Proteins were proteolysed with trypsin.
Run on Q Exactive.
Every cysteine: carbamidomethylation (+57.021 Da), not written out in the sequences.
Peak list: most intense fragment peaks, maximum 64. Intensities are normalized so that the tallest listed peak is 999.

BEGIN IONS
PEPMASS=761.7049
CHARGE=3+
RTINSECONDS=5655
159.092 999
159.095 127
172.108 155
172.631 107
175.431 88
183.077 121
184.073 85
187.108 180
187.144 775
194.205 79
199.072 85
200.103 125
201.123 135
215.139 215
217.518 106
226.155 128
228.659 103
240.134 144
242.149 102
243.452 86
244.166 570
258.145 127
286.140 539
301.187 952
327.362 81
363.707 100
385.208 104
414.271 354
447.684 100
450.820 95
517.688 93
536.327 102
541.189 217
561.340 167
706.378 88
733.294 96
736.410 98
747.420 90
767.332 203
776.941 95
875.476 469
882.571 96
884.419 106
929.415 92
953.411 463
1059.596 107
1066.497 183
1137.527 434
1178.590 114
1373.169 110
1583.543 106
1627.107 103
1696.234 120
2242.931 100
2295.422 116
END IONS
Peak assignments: y2 +PK at 244.166, y3 +G at 301.187, y4 +L at 414.271, y5 +F at 561.340, y6 +W at 747.420, y8 +GA at 875.476, y10 +AL at 1059.596, b2 +QA at 200.103, y2-H2O at 226.155, b2-NH3 at 183.077, b5-H2O at 541.189, a2 at 172.108, int. ALG at 242.149, W immonium at 159.092
Top candidate: QADEDHDRWAALGAWFLGPK
Estimated probability: 0.90
Other candidates: none in contention
Mods: none
Monoisotopic mass: 2282.0869 Da
Precursor mass error: +2.6 ppm
Bonds covered: 8 of 19
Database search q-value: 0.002
Observed mass: 2282.093 Da